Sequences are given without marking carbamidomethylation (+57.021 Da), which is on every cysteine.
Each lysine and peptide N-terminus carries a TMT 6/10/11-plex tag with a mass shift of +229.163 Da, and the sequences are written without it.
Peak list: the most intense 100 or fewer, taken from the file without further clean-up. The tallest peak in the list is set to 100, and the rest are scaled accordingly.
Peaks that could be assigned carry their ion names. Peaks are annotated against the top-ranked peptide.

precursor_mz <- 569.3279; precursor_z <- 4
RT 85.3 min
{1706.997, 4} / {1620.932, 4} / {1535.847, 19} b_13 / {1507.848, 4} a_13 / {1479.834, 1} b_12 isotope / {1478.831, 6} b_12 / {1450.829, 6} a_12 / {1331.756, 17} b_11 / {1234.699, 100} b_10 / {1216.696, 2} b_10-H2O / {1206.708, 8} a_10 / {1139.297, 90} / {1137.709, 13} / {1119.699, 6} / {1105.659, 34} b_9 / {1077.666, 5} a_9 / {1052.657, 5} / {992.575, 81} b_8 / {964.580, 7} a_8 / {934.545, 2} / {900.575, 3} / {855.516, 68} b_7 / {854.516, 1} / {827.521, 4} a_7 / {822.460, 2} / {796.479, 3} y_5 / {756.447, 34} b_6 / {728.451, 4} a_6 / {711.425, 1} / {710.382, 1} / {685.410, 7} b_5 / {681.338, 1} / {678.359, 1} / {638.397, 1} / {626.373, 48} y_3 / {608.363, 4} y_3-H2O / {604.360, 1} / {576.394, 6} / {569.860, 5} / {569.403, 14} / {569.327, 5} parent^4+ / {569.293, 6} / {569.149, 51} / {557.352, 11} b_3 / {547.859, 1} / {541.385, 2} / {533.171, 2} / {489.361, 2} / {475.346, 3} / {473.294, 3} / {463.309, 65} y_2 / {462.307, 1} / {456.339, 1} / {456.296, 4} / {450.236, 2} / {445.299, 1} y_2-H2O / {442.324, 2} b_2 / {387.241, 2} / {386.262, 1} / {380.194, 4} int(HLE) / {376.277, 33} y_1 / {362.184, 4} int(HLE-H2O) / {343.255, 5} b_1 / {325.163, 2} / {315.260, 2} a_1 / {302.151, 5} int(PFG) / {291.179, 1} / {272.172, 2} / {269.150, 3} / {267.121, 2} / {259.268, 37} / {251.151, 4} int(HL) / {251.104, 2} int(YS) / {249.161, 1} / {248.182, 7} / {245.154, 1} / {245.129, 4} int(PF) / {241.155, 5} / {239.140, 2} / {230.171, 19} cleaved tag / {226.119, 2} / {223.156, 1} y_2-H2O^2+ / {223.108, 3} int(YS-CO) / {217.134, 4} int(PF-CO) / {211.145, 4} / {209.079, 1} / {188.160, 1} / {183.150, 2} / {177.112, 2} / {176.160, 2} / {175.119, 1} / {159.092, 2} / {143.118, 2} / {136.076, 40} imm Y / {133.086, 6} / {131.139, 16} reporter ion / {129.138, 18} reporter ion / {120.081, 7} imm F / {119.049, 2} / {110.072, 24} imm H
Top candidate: LVN[+0.9840]AGAVHLEPFGIYSK
Confidence: high
Modifications: deamidation on N3
Theoretical neutral mass: 2273.2825 Da
Error: -0.0 ppm
Share of listed intensity explained: 69%
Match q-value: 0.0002
From protein: Methionine-binding lipoprotein MetQ (metQ, O32167)
Organism: Bacillus subtilis

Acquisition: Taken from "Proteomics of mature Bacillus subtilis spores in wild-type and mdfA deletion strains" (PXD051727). Organism: Bacillus subtilis PY79. Experimental condition: strain: PY79; material: mature spores; extract: high pH reversed-phase peptide fraction; fraction: 6. The proteins were cleaved with trypsin. The data come from Orbitrap Fusion.